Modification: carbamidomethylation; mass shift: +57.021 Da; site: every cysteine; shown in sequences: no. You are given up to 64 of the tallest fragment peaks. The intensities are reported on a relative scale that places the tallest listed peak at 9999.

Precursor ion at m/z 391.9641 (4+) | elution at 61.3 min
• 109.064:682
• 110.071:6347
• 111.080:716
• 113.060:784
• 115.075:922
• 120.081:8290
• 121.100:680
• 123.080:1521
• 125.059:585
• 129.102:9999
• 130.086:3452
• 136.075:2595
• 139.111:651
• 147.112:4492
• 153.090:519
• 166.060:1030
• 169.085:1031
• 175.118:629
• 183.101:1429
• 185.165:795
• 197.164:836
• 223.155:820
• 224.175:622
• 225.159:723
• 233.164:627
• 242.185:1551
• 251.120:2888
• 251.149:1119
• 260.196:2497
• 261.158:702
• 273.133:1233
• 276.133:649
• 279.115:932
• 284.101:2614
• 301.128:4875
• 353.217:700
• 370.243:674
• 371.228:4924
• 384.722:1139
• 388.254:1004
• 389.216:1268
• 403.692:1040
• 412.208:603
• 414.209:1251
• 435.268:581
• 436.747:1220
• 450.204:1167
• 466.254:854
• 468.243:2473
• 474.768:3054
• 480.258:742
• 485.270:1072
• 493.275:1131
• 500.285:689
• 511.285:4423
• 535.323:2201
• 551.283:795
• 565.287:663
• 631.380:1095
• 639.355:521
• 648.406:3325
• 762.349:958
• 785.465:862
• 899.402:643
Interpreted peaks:
m/z 129.102: y1-18
m/z 120.081: imm(F)
m/z 110.071: imm(H)
m/z 371.228: b3
m/z 301.128: YH internal
m/z 147.112: y1
m/z 130.086: y1-17
m/z 648.406: y5
m/z 474.768: y7^2
m/z 136.075: imm(Y)
m/z 260.196: y2
m/z 468.243: b4-17
m/z 535.323: y4
m/z 242.185: b2
m/z 389.216: LFQ internal
m/z 414.209: YHL internal
m/z 273.133: YH-28 internal
m/z 450.204: b7-17^2
m/z 384.722: y6-17^2
m/z 251.149: HL internal
m/z 631.380: y5-17
m/z 485.270: b4
m/z 388.254: y3
m/z 762.349: b6-17
m/z 785.465: y6
m/z 466.254: y7-17^2
m/z 223.155: HL-28 internal
m/z 225.159: b2-17
m/z 261.158: LF internal
m/z 353.217: b3-18
m/z 370.243: y3-18
m/z 276.133: FQ internal
m/z 899.402: b7-17
m/z 233.164: LF-28 internal
m/z 224.175: b2-18
Proposed sequence: KLENMYHLFQLK with an M+1 precursor (confidence 90%)
PTMs: none; Molecular formula: C73H114N18O18S; Monoisotopic mass: 1562.8279 Da; Intensity explained: 71%; Backbone bonds with an ion: 10 of 11; Species: Homo sapiens; Observed mass: 1563.827 Da (M+1 peak)

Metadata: Sample origin: Homo sapiens. Sample conditions: material: lung tissue; clinical group: adjacent non-malignant lung tissue; method: nanoLC-MS/MS, Q Exactive Plus, data-dependent, label-free. Enzyme: trypsin. Fragmentation was done with HCD.